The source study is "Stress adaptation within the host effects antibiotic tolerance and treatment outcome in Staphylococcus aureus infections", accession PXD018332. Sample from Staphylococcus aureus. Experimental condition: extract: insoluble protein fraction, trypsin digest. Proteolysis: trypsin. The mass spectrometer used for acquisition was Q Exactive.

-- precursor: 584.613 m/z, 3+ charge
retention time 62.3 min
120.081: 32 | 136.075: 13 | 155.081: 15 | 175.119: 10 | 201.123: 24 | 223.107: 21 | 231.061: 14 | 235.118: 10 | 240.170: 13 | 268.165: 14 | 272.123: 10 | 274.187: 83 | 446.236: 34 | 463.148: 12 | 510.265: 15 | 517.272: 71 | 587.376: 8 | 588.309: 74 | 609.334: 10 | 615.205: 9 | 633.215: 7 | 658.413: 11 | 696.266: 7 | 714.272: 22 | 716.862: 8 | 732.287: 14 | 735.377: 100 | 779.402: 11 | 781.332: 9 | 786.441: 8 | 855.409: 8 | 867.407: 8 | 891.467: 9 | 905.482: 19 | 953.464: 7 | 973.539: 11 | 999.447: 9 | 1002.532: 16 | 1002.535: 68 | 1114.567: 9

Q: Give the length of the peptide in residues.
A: It contains 17 residues.

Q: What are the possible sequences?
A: DDMTTSVPGIFAAGDVR
How sure: very strong, 99%

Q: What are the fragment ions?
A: 120.081 = imm. F, 155.081 = PG internal, 175.119 = y1, 231.061 = b2, 268.165 = PGI internal, 272.123 = GDV internal, 274.187 = y2, 446.236 = y4, 463.148 = b4, 517.272 = y5, 588.309 = y6, 633.215 = b6-H2O, 732.287 = b7-H2O, 735.377 = y7, 905.482 = y9, 999.447 = b10-H2O, 1002.535 = y10

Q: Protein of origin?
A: Thioredoxin reductase (trxB, P66010), residues 263 to 279.

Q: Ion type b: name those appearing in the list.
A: b2 and b4.

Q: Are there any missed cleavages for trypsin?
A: None present.

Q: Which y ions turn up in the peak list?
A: y1, y2, y4, y5, y6, y7, y9 and y10.